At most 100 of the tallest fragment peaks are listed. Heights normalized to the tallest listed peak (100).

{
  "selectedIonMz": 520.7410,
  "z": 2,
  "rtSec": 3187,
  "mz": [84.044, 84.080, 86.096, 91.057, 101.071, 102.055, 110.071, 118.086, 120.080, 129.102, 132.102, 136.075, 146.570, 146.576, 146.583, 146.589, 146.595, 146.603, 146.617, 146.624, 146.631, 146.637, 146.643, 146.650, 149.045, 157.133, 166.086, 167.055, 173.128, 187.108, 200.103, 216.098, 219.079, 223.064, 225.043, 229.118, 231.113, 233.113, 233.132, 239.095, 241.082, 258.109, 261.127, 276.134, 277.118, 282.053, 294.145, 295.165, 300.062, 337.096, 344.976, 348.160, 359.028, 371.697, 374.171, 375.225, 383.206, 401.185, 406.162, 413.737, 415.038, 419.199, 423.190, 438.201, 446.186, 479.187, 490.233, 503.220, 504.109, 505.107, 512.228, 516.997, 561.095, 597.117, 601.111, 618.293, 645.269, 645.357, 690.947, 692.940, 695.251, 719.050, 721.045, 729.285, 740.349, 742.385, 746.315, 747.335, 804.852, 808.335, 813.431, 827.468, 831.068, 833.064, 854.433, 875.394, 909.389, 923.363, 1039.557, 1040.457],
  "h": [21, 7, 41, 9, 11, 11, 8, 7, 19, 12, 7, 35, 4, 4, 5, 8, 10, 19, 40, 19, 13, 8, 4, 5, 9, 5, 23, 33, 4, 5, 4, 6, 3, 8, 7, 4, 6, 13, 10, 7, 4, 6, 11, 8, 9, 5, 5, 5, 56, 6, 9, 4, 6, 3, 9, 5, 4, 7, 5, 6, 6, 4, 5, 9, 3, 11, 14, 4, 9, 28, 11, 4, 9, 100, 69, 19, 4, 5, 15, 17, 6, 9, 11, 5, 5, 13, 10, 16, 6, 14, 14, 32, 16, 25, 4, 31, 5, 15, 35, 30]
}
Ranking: {"M(+15.99)LSAAQEQF": "99%"}
Formula: C44H69N11O16S
Error: +2.9 ppm
Bonds covered: 7 of 8
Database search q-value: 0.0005
Organism: Homo sapiens
Order taken from the database: M1-L2
Explained peaks: 84.04 [imm(E-H2O)], 86.10 [imm(L/I)], 101.07 [imm(Q)], 102.06 [imm(E)], 120.08 [imm(F)], 166.09 [y1+], 233.13 [a2+], 261.13 [b2+], 276.13 [y2-H2O+], 277.12 [y2-NH3+], 294.15 [y2+], 348.16 [b3+], 401.19 [b4-H2O+], 406.16 [y3-NH3+], 419.20 [b4+], 423.19 [y3+], 490.23 [b5+], 512.23 [parent-NH3++], 618.29 [b6+], 747.34 [b7+], 875.39 [b8+]

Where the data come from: The sample was prepared from Homo sapiens. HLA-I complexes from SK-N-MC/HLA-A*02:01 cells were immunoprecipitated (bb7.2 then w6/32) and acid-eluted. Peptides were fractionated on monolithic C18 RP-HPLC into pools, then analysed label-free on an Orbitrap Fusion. Undigested sample; no protease applied. These spectra were measured on Orbitrap Fusion.